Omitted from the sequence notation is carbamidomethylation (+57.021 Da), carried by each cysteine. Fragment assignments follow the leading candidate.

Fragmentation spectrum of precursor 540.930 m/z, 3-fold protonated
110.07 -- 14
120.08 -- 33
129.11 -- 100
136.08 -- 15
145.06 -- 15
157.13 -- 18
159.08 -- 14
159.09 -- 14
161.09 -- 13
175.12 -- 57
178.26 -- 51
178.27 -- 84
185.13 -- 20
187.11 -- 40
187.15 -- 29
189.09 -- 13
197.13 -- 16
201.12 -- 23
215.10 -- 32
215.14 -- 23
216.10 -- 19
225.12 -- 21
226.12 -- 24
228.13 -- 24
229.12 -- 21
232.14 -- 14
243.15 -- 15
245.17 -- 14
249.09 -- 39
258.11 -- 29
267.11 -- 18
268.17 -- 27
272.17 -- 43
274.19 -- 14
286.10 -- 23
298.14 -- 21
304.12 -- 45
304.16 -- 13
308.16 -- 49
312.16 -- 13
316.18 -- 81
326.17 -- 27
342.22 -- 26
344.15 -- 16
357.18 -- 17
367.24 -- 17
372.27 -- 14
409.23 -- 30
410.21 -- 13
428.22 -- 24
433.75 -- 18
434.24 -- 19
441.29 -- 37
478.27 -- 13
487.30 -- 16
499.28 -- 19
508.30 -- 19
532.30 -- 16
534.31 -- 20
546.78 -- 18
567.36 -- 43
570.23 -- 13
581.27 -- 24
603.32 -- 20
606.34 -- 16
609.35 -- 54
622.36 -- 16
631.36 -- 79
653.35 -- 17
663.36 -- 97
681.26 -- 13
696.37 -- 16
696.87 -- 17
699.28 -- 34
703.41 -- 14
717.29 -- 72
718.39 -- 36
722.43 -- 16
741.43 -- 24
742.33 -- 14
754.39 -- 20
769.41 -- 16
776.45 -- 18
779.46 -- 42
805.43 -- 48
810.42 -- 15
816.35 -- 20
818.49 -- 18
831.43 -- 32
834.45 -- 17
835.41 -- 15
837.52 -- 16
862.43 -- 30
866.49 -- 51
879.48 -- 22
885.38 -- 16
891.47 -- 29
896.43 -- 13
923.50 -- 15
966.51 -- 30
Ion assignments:
y5++ 316.18
y5 631.36
b6 717.29
y1 175.12
y7 805.43
y5-CH4SO 567.36
y6 718.39
b6-H2O 699.28
y7-CH4SO 741.43
y4 534.31
b7 816.35
b2 267.11
b8-H2O 885.38
immonium Y 136.08
immonium H 110.07
y2 274.19
b5-H2O 570.23
Leading candidate: EHGYTEVSSPLM(+15.99)VR, probability 0.99
Molecular formula: C69H109N19O24S
Theoretical neutral mass: 1619.7614 Da
Explained intensity: 22%
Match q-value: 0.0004
Protein match: Serine--tRNA ligase (serS, Q2K967)
Protein positions: 189-202
Protein's organism: Rhizobium etli
Order taken from the database: E1-H2, G3-E6, L11-M12

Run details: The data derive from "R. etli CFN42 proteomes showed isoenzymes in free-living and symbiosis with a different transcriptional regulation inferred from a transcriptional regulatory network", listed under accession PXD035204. Species sampled: Rhizobium etli CFN 42. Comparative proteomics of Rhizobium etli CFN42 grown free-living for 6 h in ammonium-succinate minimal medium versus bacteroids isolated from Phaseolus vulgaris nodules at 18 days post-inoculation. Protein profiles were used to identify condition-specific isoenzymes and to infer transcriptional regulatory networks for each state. Experimental condition: strain: CFN42; material: bacteroids from root nodules; setting: symbiosis with Phaseolus vulgaris; time: 18 days post-inoculation. The digestion used trypsin. Spectra were recorded on LTQ using HCD fragmentation.